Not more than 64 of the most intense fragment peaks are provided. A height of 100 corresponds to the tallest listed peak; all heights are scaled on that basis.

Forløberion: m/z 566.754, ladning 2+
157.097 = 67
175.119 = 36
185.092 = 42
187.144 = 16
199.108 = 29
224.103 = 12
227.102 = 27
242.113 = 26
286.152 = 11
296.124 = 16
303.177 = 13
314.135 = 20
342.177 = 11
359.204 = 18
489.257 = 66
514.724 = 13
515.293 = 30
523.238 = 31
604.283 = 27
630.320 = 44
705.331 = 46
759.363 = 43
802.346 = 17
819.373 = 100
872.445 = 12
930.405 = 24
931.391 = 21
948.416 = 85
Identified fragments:
* 175.12 = y1
* 303.18 = y2
* 489.26 = y3
* 604.28 = y4
* 705.33 = y5
* 819.37 = y6
* 948.42 = y7
* 523.24 = y8(2+)
* 185.09 = b2
* 314.14 = b3
* 286.15 = y2-NH3
* 802.35 = y6-NH3
* 930.41 = y7-H2O
* 931.39 = y7-NH3
* 514.72 = y8-NH3(2+)
* 296.12 = b3-H2O
* 157.10 = a2
* 199.11 = internal-PE-CO
* 227.10 = internal-PE
Leading candidate: SPENTDWQR
Conf.: 0.99
Modifications: none
Monoisotopic mass: 1131.4945 Da
Explained intensity: 77%
Source protein: Inactive serine/threonine-protein kinase TEX14 (TEX14, Q8IWB6)

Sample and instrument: This one is from Homo sapiens. Sample details: clinical group: histologically normal; time: adult; material: testis; extract: basic reversed-phase peptide fractionation; method: basic reversed-phase fractionation, LTQ Orbitrap Elite; fraction: 14. Enzyme used for proteolysis: trypsin. For these spectra the fragmentation method was HCD.